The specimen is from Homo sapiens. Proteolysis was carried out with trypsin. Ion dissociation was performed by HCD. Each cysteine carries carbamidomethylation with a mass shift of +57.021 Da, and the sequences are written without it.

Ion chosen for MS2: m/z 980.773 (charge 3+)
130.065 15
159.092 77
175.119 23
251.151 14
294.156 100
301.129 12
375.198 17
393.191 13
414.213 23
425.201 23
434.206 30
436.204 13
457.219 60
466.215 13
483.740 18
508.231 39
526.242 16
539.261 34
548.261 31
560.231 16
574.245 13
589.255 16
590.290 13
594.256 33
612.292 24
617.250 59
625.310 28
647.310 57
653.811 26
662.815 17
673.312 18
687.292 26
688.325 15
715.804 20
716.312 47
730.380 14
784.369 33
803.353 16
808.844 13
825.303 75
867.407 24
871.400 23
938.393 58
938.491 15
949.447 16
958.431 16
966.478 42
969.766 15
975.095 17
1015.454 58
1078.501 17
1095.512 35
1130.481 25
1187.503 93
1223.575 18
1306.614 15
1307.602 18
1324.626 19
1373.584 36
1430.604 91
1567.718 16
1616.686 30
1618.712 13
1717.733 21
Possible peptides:
#1 (+43.01)-RHEVGSSAVEQTWGWGDGSSHGSQAER (99%)
Formula: C121H178N42O45
Calculated monoisotopic mass: 2939.2931 Da
Share of listed intensity explained: 64%
Source protein: Apolipoprotein B receptor (APOBR, Q0VD83)
Residues: 89-115
Taxon: Homo sapiens
Observed mass: 2939.297 Da
Order taken from the database: R1-E3, V4-A8, S23-Q24, A25-E26
Assigned peaks:
130.065 15 unassigned
159.092 77 immonium W
175.119 23 y1
251.151 14 unassigned
294.156 100 unassigned
301.129 12 internal GWG
375.198 17 y3
393.191 13 unassigned
414.213 23 unassigned
425.201 23 b8-H2O++
434.206 30 b8++
436.204 13 y8++
457.219 60 unassigned
466.215 13 b3
483.740 18 b9++
508.231 39 y10++
526.242 16 unassigned
539.261 34 b10-H2O++
548.261 31 b10++
560.231 16 unassigned
574.245 13 unassigned
589.255 16 unassigned
590.290 13 y5
594.256 33 y12++
612.292 24 b11++
617.250 59 unassigned
625.310 28 unassigned
647.310 57 y6
653.811 26 b12-H2O++
662.815 17 b12++
673.312 18 unassigned
687.292 26 y13++
688.325 15 unassigned
715.804 20 y14++
716.312 47 unassigned
730.380 14 unassigned
784.369 33 y7
803.353 16 unassigned
808.844 13 y15++
825.303 75 unassigned
867.407 24 b8
871.400 23 y8
938.393 58 unassigned
938.491 15 unassigned
949.447 16 b9-NH3
958.431 16 y9
966.478 42 b9
969.766 15 unassigned
975.095 17 p-NH3+++
1015.454 58 y10
1078.501 17 unassigned
1095.512 35 b10
1130.481 25 y11
1187.503 93 y12
1223.575 18 b11
1306.614 15 b12-H2O
1307.602 18 b12-NH3
1324.626 19 b12
1373.584 36 y13
1430.604 91 y14
1567.718 16 b14
1616.686 30 y15
1618.712 13 unassigned
1717.733 21 y16